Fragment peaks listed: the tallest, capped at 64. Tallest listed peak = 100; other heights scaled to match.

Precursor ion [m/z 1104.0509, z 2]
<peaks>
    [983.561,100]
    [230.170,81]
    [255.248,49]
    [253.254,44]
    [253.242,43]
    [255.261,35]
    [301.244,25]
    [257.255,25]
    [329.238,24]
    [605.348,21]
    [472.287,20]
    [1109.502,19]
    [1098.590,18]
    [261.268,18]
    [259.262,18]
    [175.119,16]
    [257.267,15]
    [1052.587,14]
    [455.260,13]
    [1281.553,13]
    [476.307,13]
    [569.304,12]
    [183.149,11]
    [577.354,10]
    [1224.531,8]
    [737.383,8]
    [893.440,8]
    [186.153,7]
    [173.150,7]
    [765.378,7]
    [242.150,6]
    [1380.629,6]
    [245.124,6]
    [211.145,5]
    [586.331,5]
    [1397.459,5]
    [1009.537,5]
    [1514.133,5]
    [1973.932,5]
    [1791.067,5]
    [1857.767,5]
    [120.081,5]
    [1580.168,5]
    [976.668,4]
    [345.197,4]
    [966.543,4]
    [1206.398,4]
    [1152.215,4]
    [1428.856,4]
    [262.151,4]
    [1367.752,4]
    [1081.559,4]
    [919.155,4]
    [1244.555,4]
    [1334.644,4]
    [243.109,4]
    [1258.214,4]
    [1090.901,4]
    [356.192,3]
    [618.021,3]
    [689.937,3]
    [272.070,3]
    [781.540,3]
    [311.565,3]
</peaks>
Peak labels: 175.119 (y1), 262.151 (y2), 472.287 (y4), 586.331 (y5), 983.561 (y9), 1098.590 (y10), 329.238 (b1), 476.307 (b2), 605.348 (b3), 765.378 (b4), 893.440 (b5), 1109.502 (b7), 1224.531 (b8), 1281.553 (b9), 1380.629 (b10), 245.124 (y2-NH3), 455.260 (y4-NH3), 569.304 (y5-NH3), 966.543 (y9-NH3), 1081.559 (y10-NH3), 301.244 (a1), 577.354 (a3), 737.383 (a4), 183.149 (int PL-CO), 211.145 (int PL), 242.150 (int LQ), 243.109 (int QN), 356.192 (int LQN), 120.081 (immonium F), 230.170 (intact tag)
Possible peptides: {"(+229.16)-VFEC(+57.02)QTDN(+0.98)GVLQNPLSR": 0.99}
Modified residues: a TMT 6/10/11-plex tag on the N-terminus, carbamidomethylation on C4 and deamidation on N8
Chemical formula: C91[13C]4H152N25[15N]O32S
Calculated mass: 2206.0891 Da
Error: -0.8 ppm
Intensity explained: 56%
Residues whose order the peaks leave open: T6-D7, L11-Q12, P14-L15

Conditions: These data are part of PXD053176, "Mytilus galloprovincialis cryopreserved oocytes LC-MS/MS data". Derived from Mytilus galloprovincialis. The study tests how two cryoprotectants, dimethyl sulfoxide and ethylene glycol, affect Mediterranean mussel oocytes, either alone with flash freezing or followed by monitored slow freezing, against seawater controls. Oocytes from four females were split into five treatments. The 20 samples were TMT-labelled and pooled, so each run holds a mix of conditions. The sample: material: oocytes; multiplexed conditions: seawater control, DMSO 1.5 M, ethylene glycol 1.5 M, each cryoprotectant with flash freezing or monitored slow freezing; fraction: 3. Digestion protease: trypsin. The instrument was LTQ Orbitrap Elite.